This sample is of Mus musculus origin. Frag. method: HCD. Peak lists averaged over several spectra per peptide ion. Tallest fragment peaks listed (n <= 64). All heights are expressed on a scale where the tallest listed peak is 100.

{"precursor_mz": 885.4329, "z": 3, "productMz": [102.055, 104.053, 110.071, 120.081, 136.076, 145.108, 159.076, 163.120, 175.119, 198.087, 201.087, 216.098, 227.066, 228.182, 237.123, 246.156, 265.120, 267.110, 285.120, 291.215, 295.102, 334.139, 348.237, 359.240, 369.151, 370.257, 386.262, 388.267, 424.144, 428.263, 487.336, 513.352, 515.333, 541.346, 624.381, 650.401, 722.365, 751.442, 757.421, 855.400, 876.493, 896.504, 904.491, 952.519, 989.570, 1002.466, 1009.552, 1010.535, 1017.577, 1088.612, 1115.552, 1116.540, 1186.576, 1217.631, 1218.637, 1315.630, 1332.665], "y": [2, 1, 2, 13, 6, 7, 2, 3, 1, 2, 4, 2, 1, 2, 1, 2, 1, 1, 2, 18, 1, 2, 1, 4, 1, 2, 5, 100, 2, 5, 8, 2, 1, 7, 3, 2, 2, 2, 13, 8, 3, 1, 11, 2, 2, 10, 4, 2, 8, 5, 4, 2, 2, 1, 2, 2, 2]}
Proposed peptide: [+144.1021]-TIS[+79.9663]LTDFLAEDGGTGGGSTYVPK[+144.1021] (0.98)
Modifications: an iTRAQ 4-plex tag on the N-terminus, phosphorylation on S3 and an iTRAQ 4-plex tag on K23; Chemical formula: C108[13C]6H181N26[15N]2O42P; Matched intensity: 86%; Cleavages seen: 14 of 22; Protein's organism: Mus musculus
Fragment assignments: {"y1": 291.22, "y2": 388.27, "y3": 487.34, "y4": 650.40, "y5": 751.44, "y8": 952.52, "y9": 1009.55, "b1": 246.16, "b2": 359.24, "b6": 855.40, "b7": 1002.47, "b8": 1115.55, "b9": 1186.58, "b10": 1315.63, "y2-18": 370.26, "b3-98": 428.26, "b4-98": 541.35, "b5-18": 722.37, "b6-98": 757.42, "b7-98": 904.49, "b8-98": 1017.58, "b9-98": 1088.61, "b11-98": 1332.67, "internal GT": 159.08, "internal GGT-18": 198.09, "internal AE": 201.09, "internal GGT": 216.10, "internal TY-28": 237.12, "internal TY": 265.12, "imm. E": 102.06, "imm. F": 120.08, "imm. Y": 136.08, "intact tag": 145.11, "b8+i": 1116.54}